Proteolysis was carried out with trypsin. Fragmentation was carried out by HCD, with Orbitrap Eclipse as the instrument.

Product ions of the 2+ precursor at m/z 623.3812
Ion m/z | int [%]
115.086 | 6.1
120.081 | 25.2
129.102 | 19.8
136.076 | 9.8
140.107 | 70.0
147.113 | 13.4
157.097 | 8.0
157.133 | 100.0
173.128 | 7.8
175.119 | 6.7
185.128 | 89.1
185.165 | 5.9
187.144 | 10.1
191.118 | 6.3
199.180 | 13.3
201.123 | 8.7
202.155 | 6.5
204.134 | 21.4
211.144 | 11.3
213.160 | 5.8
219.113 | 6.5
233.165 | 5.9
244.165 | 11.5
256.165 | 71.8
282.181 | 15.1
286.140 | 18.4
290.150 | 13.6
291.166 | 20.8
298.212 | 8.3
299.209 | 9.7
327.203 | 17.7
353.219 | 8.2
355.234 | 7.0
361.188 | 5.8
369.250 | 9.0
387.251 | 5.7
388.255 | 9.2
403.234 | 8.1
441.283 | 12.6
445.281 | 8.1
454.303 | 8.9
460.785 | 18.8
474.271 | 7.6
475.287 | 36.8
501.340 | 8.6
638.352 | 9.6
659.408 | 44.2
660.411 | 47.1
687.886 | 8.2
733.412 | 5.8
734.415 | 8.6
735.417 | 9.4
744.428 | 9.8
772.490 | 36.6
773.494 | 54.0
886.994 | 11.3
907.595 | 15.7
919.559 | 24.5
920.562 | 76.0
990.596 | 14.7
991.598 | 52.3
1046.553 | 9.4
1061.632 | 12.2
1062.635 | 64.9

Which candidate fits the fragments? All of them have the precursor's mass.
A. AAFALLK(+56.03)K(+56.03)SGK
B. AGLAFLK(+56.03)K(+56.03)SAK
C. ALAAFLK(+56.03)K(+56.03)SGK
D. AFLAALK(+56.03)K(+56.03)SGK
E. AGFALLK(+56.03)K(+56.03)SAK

Select C (ALAAFLK(+56.03)K(+56.03)SGK).

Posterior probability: 90%
Explained peaks:
ion	m/z
imm(F)	120.081
y1-H2O	129.102
y1	147.113
a2	157.133
b2	185.128
int(AF-CO)	191.118
y2	204.134
int(AF)	219.113
b3	256.165
int(AAF)	290.150
y3	291.166
int(LK(+56.03))	298.212
a4	299.209
b4	327.203
int(K(+56.03)K(+56.03))	369.250
int(LAAF)	403.234
int(FLK(+56.03))	445.281
b5	474.271
y4	475.287
y5	659.408
y6	772.490
y7	919.559
y8	990.596
y9	1061.632